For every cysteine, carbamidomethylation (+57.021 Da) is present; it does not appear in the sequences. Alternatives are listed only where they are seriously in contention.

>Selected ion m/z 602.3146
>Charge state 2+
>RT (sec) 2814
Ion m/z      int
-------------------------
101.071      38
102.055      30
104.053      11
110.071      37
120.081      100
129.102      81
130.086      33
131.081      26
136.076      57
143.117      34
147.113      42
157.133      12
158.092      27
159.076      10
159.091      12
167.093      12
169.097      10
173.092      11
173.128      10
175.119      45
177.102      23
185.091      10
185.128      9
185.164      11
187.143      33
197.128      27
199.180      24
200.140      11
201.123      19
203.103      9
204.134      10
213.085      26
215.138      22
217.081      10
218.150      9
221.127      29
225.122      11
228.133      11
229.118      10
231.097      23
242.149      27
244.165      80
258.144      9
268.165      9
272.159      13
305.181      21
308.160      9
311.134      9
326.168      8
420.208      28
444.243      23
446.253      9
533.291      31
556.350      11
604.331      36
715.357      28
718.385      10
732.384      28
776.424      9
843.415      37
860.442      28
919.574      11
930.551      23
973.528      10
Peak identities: 147.113: y1, 218.150: y2, 305.181: y3, 420.208: y4, 533.291: y5, 604.331: y6, 732.384: y7, 860.442: y8, 973.528: y9, 231.097: b2, 129.102: y1-18, 130.086: y1-17, 200.140: y2-18, 201.123: y2-17, 258.144: y5-18^2+, 715.357: y7-17, 843.415: y8-17, 213.085: b2-18, 326.168: b3-18, 102.055: a1, 203.103: a2, 101.071: imm. Q
Candidate peptides: {"ETIQQAIDSAK": "99%"}
Elemental formula: C50H86N14O20
Monoisotopic mass: 1202.6143 Da
Mass error: +0.3 ppm
Matched intensity: 39%
Backbone bonds with an ion: 9 of 10
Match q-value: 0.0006

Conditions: Digestion was done with trypsin. Fragment spectra were generated by HCD and measured on Q Exactive.